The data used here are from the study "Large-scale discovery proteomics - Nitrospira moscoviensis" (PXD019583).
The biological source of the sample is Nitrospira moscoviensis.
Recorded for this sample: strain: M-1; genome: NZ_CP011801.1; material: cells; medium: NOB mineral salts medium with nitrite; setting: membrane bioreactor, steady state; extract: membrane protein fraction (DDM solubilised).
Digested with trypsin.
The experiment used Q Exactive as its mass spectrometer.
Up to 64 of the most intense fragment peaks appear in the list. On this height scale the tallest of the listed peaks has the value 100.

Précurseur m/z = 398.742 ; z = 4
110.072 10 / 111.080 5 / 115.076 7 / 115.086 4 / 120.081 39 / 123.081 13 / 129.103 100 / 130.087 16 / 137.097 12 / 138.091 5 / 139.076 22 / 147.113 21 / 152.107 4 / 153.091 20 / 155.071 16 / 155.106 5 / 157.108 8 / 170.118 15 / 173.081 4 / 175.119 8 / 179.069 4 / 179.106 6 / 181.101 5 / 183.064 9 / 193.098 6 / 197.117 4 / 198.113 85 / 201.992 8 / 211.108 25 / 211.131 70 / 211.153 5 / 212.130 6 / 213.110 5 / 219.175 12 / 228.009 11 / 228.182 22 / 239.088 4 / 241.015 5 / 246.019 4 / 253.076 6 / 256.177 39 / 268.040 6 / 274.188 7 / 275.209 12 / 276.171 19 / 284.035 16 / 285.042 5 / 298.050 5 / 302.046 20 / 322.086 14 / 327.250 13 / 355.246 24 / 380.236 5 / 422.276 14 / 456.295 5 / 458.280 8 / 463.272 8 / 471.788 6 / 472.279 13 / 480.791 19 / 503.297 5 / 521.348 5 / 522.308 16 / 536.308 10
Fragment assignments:
* 120.081 = imm. F
* 129.103 = y1-18
* 130.087 = y1-17
* 147.113 = y1
* 228.182 = a2
* 256.177 = b2
* 275.209 = y2
* 327.250 = a3
* 355.246 = b3
* 380.236 = b6^2+
* 422.276 = y3
* 456.295 = b4
* 463.272 = b8-18^2+
* 472.279 = b8^2+
* 503.297 = int(QVFK)
* 521.348 = y4
* 536.308 = b9^2+
Ranking:
- RVVTFRPSQVFKK (99%)
Modified residues: none; Molecular formula: C74H122N22O17; Calculated monoisotopic mass: 1590.9358 Da; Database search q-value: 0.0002; Neutral mass: 1590.939 Da; Residues whose order the peaks leave open: R1-V2, F5-R6, P7-S8